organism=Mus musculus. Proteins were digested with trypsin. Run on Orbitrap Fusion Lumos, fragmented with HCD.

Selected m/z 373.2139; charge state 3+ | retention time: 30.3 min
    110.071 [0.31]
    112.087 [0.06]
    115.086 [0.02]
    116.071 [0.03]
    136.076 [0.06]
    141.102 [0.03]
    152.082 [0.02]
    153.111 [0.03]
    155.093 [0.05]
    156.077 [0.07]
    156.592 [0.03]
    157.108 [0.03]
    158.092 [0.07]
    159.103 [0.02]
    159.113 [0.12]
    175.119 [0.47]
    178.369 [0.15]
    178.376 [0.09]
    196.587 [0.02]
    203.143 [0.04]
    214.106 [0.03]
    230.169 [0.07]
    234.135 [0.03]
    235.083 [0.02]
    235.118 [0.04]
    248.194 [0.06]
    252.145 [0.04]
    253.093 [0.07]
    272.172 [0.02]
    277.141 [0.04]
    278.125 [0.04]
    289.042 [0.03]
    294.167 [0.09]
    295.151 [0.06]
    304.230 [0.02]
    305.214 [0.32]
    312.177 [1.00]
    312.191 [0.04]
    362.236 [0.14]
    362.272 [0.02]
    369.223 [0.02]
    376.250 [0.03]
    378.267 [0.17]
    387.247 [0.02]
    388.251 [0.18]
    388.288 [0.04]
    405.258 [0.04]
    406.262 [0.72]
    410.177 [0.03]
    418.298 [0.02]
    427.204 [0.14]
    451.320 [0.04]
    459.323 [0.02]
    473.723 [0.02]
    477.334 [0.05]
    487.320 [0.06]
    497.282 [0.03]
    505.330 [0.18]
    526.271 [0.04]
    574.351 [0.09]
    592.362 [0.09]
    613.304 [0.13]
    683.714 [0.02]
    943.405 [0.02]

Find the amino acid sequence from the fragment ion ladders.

A neutral mass of 1116.620 Da follows from the precursor at m/z 373.2139 with charge 3+.

Series: y; read from: C-terminus; start: water plus a proton (19.018):
y1 175.119: +156.101 = R
y2 312.177: +137.058 = H
y3 427.204: +115.027 = D
y4 526.271: +99.067 = V
y5 613.304: +87.033 = S
From the last y ion up to MH+: 504.32 = a gap that could be L/I + S, or T + V, after taking off the terminal +304.21

Reading from the N-terminal end, the b series starts at a proton (1.007):
b1 406.262: +405.255 = T with the terminal +304.21
b2 505.330: +99.068 = V
b3 592.362: +87.032 = S

The match is (tmtpro)-TVSVDHR (calculated mass 1116.621 Da).

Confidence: firm
Fragment assignments: 110.07 [imm H] | 112.09 [imm R-NH3] | 156.59 [y2++] | 157.11 [y1-H2O] | 158.09 [y1-NH3] | 175.12 [y1] | 214.11 [y3++] | 253.09 [internal-DH] | 294.17 [y2-H2O] | 295.15 [y2-NH3] | 305.21 [tag ion] | 312.18 [y2] | 378.27 [a1] | 406.26 [b1] | 410.18 [y3-NH3] | 427.20 [y3] | 477.33 [a2] | 487.32 [b2-H2O] | 505.33 [b2] | 526.27 [y4] | 574.35 [b3-H2O] | 592.36 [b3] | 613.30 [y5]